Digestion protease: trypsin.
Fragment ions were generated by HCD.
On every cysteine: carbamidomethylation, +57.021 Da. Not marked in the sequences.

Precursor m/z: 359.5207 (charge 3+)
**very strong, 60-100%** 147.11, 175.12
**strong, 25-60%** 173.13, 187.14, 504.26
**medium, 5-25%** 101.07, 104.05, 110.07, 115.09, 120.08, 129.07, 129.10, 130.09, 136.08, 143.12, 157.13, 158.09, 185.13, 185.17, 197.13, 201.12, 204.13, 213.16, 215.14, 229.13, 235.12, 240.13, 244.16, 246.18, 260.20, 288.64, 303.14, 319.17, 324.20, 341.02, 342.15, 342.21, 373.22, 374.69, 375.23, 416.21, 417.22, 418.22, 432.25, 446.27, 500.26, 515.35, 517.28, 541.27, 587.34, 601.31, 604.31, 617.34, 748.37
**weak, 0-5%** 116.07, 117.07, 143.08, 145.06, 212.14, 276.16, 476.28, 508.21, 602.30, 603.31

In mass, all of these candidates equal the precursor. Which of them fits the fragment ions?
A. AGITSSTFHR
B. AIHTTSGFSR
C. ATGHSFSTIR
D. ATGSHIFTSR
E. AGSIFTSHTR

AGSIFTSHTR, candidate E.

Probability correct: 99%
Peak annotations: 175.12 (y1); 748.37 (y6); 120.08 (immonium F); 601.31 (y5); 110.07 (immonium H); 500.26 (y4); 158.09 (y1-NH3); 374.69 (y6(2+)); 101.07 (a2); 129.07 (b2); 276.16 (y2)